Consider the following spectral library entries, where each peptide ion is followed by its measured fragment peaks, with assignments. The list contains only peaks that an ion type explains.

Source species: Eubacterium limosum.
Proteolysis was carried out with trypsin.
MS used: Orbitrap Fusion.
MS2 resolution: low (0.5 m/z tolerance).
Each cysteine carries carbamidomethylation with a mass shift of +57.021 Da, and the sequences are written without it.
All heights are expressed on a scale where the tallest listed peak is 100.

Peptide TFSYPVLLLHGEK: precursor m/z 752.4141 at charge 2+
221.20 (8) <a2>
318.15 (8) <b3-H2O>
470.24 (9) <y4>
481.29 (14) <b4-H2O>
503.52 (39) <y9++>
583.49 (9) <y5>
584.97 (28) <y10++>
628.46 (19) <y11++>
743.47 (17) <parent-H2O++>
808.57 (9) <b7>
809.55 (10) <y7>
893.55 (7) <a8>
908.65 (11) <y8>
1005.63 (100) <y9>
1006.65 (40) <y9 isotope>
1168.79 (11) <y10>
1169.92 (8) <y10 isotope>
1255.88 (23) <y11>
Assignment confidence: 99%

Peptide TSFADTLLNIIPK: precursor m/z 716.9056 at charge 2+
244.21 (62) <y2>
357.29 (31) <y3>
470.31 (12) <y4>
584.43 (39) <y5>
585.41 (10) <y5 isotope>
623.02 (21) <y11++>
697.49 (39) <y6>
698.51 (17) <y6 isotope>
708.11 (37) <parent-H2O++>
736.42 (14) <b7>
810.55 (8) <y7>
849.56 (20) <b8>
911.76 (9) <y8>
1026.65 (23) <y9>
1058.62 (14) <b10-H2O>
1059.64 (17) <b10-NH3>
1076.56 (63) <b10>
1077.70 (21) <b10 isotope>
1171.71 (21) <b11-H2O>
1172.78 (16) <b11-H2O isotope>
1189.65 (100) <b11>
1190.73 (45) <b11 isotope>
Assignment confidence: 99%

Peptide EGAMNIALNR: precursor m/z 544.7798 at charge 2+
289.22 (31) <y2>
402.32 (51) <y3>
473.31 (100) <y4>
474.40 (21) <y4 isotope>
485.21 (26) <b5-H2O>
586.53 (26) <y5>
598.27 (50) <b6-H2O>
700.58 (33) <y6>
Assignment confidence: 99%

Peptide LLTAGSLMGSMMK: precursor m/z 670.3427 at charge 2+
199.20 (5) <a2>
227.23 (10) <b2>
310.18 (5) <b3-H2O>
328.23 (7) <b3>
381.26 (8) <b4-H2O>
409.23 (8) <y3>
496.32 (10) <y4>
525.36 (5) <b6-H2O>
548.45 (15) <y11-H2O++>
553.29 (29) <y5>
554.33 (8) <y5 isotope>
557.40 (48) <y11++>
638.41 (9) <b7-H2O>
656.45 (11) <b7>
661.33 (100) <parent-H2O++>
684.32 (30) <y6>
685.36 (7) <y6 isotope>
769.42 (12) <b8-H2O>
787.47 (15) <b8>
797.39 (10) <y7>
826.36 (5) <b9-H2O>
844.47 (7) <b9>
884.43 (11) <y8>
885.36 (6) <y8 isotope>
913.53 (5) <b10-H2O>
941.46 (39) <y9>
942.45 (17) <y9 isotope>
1012.46 (22) <y10>
1013.46 (10) <y10 isotope>
1113.55 (57) <y11>
1114.53 (27) <y11 isotope>
1193.70 (7) <b12>
Assignment confidence: 99%